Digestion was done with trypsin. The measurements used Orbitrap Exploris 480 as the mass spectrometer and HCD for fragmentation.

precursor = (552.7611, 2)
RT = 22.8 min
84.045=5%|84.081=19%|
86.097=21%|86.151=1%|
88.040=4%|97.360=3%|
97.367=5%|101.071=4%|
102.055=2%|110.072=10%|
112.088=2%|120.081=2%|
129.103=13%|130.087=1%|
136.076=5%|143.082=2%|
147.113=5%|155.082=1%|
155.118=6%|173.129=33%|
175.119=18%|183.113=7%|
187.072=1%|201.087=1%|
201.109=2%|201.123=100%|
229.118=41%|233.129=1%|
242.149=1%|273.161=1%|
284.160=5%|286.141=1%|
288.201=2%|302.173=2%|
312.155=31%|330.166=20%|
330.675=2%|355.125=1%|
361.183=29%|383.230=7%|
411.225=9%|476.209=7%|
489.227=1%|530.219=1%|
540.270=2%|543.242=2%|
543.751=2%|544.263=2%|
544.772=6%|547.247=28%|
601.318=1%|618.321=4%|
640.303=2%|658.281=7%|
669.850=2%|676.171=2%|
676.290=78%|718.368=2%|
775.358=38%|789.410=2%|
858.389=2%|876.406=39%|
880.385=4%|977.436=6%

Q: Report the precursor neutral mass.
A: 1103.508 Da, from (m/z − 1.00728) × 2.

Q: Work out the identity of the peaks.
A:
ion	m/z
y1 +R	175.119
y3 +GE	361.183
y4 +D	476.209
y5 +A	547.247
y6 +E	676.290
y7 +V	775.358
y8 +T	876.406
b2 +DL	229.118
b3 +T	330.166
y5-NH3	530.219
y6-H2O	658.281
y8-H2O	858.389
b3-H2O	312.155
b4-H2O	411.225
b5-H2O	540.270
a1	88.040
a2	201.123
a3	302.173
precursor-H2O++	543.751
int(AD)	187.072
int(EA)	201.087
imm E-H2O	84.045
imm L/I	86.097
imm E	102.055
imm R-NH3	112.088

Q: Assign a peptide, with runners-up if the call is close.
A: DLTVEADGER
Match probability: 0.99

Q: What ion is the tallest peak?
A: m/z 201.123 is assigned as a2, that is, the first 2 residues (DL), charge 1+, minus CO.

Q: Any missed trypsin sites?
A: Missed cleavages: none.

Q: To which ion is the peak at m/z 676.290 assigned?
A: mz=676.290; ion=y6; description=the last 6 residues (EADGER), charge 1+